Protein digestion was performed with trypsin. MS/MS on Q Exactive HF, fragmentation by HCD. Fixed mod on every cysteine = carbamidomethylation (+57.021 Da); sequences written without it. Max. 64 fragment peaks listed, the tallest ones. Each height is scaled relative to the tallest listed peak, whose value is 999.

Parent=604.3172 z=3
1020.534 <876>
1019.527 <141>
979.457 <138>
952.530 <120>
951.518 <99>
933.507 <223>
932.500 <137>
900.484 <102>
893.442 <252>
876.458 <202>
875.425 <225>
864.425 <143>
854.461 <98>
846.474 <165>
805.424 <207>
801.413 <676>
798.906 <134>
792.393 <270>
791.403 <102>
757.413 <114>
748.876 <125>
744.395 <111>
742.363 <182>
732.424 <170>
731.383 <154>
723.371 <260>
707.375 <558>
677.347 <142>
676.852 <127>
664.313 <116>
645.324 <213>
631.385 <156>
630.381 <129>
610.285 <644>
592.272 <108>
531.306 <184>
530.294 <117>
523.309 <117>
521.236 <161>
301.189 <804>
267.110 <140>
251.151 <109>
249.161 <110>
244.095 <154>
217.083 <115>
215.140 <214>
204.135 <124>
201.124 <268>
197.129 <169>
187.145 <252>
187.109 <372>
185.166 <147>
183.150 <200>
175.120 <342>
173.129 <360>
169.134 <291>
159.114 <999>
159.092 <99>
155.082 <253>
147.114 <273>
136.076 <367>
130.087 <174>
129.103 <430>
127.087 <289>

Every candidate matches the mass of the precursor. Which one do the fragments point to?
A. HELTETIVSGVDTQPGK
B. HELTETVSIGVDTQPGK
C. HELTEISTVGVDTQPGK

C - HELTEISTVGVDTQPGK. Matched b and y ions stand at 9 for A, 9 for B and 11 for C.

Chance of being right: 99%
Peak assignments:
147.114	y1 +K
204.135	y2 +G
301.189	y3 +P
530.294	y5 +TQ
645.324	y6 +D
744.395	y7 +V
801.413	y8 +G
900.484	y9 +V
267.110	b2 +HE
610.285	b5 +LTE
723.371	b6 +I
129.103	y1-18
130.087	y1-17
187.109	y2-17
707.375	y14-18(2+)
592.272	b5-18
792.393	b7-18
893.442	b8-18